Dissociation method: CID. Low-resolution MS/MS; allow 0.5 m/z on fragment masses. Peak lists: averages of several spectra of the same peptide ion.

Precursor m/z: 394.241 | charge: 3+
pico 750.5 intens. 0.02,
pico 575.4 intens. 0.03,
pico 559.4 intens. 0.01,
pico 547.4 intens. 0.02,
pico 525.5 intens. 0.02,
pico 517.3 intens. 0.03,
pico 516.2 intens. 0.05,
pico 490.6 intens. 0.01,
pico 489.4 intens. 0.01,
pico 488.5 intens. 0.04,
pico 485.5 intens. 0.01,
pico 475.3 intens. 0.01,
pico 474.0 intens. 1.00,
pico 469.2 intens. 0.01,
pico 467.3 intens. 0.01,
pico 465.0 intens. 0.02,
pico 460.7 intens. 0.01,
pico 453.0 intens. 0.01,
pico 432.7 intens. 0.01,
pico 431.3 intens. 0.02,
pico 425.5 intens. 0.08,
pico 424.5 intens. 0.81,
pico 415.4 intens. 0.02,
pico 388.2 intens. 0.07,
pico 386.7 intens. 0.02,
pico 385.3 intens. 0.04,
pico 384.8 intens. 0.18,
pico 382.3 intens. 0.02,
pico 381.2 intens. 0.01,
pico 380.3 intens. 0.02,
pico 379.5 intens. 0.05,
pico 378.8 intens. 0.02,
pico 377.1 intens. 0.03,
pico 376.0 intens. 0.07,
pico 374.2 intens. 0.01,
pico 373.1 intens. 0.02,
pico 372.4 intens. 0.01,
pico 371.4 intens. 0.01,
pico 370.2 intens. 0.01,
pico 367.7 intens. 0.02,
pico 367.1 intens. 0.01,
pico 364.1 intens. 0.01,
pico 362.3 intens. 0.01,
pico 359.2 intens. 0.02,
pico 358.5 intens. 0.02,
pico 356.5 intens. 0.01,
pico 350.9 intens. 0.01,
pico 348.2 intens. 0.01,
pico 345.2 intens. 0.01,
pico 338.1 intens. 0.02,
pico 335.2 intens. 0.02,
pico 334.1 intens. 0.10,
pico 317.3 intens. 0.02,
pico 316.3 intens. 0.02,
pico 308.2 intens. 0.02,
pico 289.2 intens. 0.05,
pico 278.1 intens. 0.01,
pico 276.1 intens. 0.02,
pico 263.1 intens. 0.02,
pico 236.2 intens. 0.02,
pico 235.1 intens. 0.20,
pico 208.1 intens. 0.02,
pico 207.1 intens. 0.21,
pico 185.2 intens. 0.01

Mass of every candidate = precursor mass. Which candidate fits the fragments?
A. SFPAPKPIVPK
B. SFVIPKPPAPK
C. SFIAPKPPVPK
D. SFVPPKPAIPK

The answer is D. b and y ions matched in the spectrum: 5 for A, 9 for B, 7 for C and 12 for D.

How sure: 99%
Peak assignments:
207.1  a2
235.1  b2
263.1  y5^2
334.1  b3
376.0  y7^2
424.5  y8^2
431.3  b4
474.0  y9^2